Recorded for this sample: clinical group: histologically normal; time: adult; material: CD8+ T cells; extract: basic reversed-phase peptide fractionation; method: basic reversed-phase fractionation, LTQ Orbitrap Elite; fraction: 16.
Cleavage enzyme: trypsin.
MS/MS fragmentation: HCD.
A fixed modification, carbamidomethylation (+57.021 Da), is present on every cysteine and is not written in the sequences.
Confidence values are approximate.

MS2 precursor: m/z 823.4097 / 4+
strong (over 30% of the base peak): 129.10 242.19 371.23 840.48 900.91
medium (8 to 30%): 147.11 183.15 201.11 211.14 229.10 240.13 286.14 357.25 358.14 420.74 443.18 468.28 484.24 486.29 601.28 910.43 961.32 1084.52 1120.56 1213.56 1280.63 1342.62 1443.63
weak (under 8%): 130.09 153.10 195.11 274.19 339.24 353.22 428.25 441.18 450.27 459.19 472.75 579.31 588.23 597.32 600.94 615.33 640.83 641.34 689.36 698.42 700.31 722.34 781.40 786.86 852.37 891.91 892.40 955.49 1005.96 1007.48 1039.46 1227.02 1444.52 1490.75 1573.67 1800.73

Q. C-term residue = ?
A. It is lysine (K).

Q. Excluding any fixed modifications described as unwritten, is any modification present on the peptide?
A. No.

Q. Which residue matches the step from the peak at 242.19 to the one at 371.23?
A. gap=129.04; residue=glutamate (E); residue mass=129.04

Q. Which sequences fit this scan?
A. IKEPIKEPSEEPLPMETEEEDPKEEPIK - 0.99

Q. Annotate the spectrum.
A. y1-H2O+ (129.10), y1-NH3+ (130.09), y1+ (147.11), internal PI-CO (183.15), internal PM-CO (201.11), internal PI (211.14), internal PM (229.10), b2+ (242.19), y3-H2O+ (339.24), b3-H2O+ (353.22), y3+ (357.25), internal PME (358.14), b3+ (371.23), y7++ (420.74), internal EPSE (443.18), b4-H2O+ (450.27), internal PMET (459.19), b4+ (468.28), internal PKEE (484.24), y4+ (486.29), internal PMETE (588.23), y5-H2O+ (597.32), y15+++ (600.94), y15+++ isotope (601.28), y5+ (615.33), b11++ (640.83), b12++ (689.36), y12++ (722.34), y13++ (786.86), y7+ (840.48), y15-H2O++ (891.91), y15-NH3++ (892.40), y15++ (900.91), y11+ (1342.62)

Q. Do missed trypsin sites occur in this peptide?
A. It contains 3, located after K2, K6 and K23.

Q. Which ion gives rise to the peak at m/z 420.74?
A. You are looking at y7++ at m/z 420.74, which corresponds to the last 7 residues (PKEEPIK), charge 2+.

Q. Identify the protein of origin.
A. Transcription elongation regulator 1 (TCERG1, O14776), residues 473 to 500.

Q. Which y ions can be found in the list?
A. y1, y3, y4, y5, y7, y11, y12, y13 and y15.